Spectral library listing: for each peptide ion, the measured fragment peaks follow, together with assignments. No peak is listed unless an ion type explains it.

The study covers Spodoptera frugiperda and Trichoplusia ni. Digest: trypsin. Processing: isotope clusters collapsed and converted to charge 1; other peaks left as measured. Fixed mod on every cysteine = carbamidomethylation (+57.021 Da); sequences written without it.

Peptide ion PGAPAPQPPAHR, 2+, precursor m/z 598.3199
155.082 195 b2
169.097 45 internal-AP
175.119 55 y1
226.119 347 b3
323.172 62 b4
366.212 33 a5
394.209 140 b5
485.763 40 y9^2
577.323 385 y5
802.433 999 y7
873.467 65 y8
970.527 506 y9
ID confidence: very high